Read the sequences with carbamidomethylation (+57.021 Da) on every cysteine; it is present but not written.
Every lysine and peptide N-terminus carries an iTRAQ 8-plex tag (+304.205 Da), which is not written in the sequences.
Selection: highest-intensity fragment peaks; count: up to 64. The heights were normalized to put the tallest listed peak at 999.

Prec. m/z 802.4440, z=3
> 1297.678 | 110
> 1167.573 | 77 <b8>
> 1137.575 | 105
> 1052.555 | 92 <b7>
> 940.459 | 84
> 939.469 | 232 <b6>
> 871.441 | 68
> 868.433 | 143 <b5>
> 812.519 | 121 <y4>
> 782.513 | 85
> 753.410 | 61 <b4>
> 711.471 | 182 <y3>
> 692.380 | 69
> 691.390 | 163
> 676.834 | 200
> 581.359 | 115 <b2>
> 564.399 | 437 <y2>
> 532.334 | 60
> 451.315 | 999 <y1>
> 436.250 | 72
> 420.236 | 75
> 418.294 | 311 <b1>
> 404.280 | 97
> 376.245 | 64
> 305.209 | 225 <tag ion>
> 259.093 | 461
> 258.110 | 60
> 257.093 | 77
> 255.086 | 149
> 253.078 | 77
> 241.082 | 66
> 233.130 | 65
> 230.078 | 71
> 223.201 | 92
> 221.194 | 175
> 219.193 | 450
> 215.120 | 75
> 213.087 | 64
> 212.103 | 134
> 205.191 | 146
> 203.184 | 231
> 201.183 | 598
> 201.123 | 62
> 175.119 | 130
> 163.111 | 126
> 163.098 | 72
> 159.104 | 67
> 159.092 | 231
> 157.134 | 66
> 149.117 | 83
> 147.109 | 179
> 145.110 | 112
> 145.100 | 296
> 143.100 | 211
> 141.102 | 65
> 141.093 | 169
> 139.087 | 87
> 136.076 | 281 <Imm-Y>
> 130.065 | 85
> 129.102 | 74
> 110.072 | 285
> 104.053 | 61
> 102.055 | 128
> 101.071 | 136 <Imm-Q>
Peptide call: LYGDDALDNALQTFIK
Est. probability: 0.99
Modifications: only the fixed ones | Formula: C95[13C]14H173N25[15N]2O33 | Calculated monoisotopic mass: 2404.3099 Da | Explained intensity: 33% | Source protein: Exportin-7 (XPO7, Q9UIA9) | Stretches of unproven order: G3-D4, N9-Q12

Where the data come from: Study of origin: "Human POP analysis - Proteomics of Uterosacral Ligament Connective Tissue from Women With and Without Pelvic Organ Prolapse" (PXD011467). Taxon: Homo sapiens. Recorded for this sample: material: uterosacral ligament connective tissue. Cleaved with trypsin. The experiment used Q Exactive as its mass spectrometer.